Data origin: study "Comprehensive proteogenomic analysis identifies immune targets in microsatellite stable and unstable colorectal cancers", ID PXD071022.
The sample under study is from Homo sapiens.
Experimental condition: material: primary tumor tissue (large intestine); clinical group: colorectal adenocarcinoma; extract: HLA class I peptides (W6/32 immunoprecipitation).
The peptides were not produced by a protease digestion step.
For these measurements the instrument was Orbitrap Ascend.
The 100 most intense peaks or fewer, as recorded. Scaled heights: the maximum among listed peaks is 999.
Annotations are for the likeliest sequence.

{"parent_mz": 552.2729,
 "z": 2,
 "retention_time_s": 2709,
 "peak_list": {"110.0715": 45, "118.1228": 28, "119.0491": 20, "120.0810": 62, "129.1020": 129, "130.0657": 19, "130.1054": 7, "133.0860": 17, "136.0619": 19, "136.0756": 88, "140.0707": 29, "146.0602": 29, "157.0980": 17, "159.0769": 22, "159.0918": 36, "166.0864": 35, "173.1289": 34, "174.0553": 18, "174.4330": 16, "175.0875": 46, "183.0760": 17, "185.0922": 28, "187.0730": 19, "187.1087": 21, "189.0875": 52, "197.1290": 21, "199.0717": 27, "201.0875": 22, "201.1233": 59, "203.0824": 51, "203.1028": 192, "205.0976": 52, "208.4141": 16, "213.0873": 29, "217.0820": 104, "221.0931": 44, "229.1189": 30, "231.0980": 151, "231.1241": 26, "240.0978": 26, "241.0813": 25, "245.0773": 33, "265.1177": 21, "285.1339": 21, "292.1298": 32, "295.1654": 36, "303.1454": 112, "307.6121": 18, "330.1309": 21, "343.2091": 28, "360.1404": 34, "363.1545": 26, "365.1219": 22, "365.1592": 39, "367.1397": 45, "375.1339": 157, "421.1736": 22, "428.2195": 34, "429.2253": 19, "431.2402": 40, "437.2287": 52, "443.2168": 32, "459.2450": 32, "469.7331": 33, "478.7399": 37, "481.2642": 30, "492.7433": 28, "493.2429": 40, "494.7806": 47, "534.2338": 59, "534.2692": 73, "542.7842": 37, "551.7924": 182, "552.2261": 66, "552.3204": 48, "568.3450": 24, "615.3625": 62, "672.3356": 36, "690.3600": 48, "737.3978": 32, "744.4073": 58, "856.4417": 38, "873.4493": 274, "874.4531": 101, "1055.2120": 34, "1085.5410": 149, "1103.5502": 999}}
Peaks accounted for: 166.0864 is y_1, 303.1454 is y_2, 431.2402 is y_3, 615.3625 is y_5, 744.4073 is y_6, 873.4493 is y_7, 437.2287 is y_7++, 231.0980 is b_2, 360.1404 is b_3, 469.7331 is b_8++, 285.1339 is y_2-H2O, 428.2195 is y_7-H2O++, 492.7433 is y_8-H2O++, 213.0873 is b_2-H2O, 203.1028 is a_2, 330.1309 is internal-EEA, 443.2168 is internal-EEAL, 110.0715 is imm. H, 120.0810 is imm. F, 874.4531 is y_7 iso1
Sequences that fit:
1. TEEEALKHF, 99%
Modified residues: none
Molecular formula: C49H74N12O17
Monoisotopic mass: 1102.5295 Da
Precursor mass error: +1.6 ppm
Protein: Phosphatidylinositol 4,5-bisphosphate 3-kinase catalytic subunit delta isoform (PIK3CD, O00329)
Measured neutral mass: 1102.531 Da